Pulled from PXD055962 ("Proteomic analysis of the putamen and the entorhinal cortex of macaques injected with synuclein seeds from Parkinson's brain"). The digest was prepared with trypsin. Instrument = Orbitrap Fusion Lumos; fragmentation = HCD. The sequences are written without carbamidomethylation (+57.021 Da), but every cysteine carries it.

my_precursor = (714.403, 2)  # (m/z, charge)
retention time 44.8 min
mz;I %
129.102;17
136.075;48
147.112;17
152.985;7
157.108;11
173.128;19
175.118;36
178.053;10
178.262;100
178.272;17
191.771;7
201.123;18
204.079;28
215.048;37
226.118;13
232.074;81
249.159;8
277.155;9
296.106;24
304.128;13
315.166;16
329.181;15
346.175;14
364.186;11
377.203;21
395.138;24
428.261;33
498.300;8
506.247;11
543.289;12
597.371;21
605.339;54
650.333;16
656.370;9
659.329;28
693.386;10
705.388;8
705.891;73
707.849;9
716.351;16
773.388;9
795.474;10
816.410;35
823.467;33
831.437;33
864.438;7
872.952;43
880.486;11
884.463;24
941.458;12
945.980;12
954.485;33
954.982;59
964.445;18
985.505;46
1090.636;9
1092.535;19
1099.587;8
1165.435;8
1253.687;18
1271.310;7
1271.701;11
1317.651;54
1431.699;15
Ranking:
* REVLVPEGPLYR	secure
Mods: none
Elemental formula: C65H106N18O18
Monoisotopic mass: 1426.7932 Da
Bond coverage: 6 of 11
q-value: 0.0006
Precursor neutral mass: 1426.791 Da
Stretches of unproven order: E2-L4, P6-E7, P9-Y11
Annotated peaks:
136.075	immonium Y
157.108	y1-H2O
175.118	y1
498.300	b4
597.371	b5
605.339	y5
705.891	precursor-NH3 2+
795.474	a7
823.467	b7
831.437	y7
880.486	b8
1253.687	b11
1271.701	y11